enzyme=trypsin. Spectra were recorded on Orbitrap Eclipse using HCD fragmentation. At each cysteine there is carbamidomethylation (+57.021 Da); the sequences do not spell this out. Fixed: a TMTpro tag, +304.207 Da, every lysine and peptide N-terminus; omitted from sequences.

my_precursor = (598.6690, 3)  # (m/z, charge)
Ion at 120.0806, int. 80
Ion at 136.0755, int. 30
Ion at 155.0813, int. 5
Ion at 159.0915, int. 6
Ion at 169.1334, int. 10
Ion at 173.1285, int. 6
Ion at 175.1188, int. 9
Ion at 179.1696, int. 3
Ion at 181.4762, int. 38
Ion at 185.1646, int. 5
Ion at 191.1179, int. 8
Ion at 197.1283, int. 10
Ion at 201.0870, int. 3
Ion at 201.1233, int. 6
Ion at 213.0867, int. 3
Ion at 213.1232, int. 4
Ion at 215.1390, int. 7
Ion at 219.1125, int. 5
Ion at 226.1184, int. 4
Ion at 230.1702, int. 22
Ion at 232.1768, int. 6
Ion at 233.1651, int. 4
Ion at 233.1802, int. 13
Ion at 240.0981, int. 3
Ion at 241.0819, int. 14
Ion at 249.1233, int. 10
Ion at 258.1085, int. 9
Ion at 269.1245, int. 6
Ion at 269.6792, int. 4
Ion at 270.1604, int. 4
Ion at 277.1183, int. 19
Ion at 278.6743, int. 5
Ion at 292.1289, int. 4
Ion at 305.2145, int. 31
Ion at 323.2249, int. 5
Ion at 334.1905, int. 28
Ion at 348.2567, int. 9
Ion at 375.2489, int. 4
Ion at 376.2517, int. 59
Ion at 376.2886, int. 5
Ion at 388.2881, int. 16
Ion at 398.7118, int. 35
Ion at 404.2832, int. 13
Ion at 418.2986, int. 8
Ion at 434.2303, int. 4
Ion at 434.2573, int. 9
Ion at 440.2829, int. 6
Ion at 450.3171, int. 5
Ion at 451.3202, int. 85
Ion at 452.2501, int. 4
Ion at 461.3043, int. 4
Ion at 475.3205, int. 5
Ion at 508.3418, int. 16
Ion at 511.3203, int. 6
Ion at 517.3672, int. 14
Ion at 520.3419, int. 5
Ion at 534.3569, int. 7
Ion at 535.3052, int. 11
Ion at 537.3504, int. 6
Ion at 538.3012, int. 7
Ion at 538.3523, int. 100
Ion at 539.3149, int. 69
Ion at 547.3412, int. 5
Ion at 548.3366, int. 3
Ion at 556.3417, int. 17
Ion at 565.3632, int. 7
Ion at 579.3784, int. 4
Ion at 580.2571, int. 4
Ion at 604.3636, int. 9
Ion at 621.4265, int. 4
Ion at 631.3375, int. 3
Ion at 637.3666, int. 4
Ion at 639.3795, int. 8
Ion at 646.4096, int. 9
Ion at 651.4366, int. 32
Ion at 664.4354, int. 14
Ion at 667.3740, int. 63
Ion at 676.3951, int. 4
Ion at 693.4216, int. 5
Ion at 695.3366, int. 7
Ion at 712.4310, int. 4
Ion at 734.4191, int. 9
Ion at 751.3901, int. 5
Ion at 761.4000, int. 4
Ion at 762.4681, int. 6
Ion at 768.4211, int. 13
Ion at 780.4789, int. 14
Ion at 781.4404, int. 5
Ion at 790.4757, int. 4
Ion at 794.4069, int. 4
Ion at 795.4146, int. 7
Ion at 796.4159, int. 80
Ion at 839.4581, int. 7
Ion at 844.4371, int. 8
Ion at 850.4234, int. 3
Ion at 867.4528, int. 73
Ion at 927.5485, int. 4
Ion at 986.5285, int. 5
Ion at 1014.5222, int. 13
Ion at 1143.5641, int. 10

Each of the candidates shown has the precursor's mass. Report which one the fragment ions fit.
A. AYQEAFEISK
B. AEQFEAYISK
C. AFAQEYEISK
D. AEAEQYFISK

Choose A, AYQEAFEISK.

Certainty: 99%
Fragment matches: [(451.3202, "y1"), (538.3523, "y2"), (269.6792, "y2^2"), (651.4366, "y3"), (780.4789, "y4"), (927.5485, "y5"), (376.2517, "b1"), (539.3149, "b2"), (667.3740, "b3"), (796.4159, "b4"), (867.4528, "b5"), (1014.5222, "b6"), (1143.5641, "b7"), (520.3419, "y2-H2O"), (762.4681, "y4-H2O"), (850.4234, "b5-NH3"), (348.2567, "a1"), (511.3203, "a2"), (639.3795, "a3"), (768.4211, "a4"), (839.4581, "a5"), (986.5285, "a6"), (173.1285, "int IS-CO"), (191.1179, "int AF-CO"), (201.0870, "int EA"), (201.1233, "int IS"), (219.1125, "int AF"), (240.0981, "int QE-H2O"), (249.1233, "int FE-CO"), (258.1085, "int QE"), (277.1183, "int FE"), (292.1289, "int YQ"), (120.0806, "imm F"), (136.0755, "imm Y"), (305.2145, "tag ion")]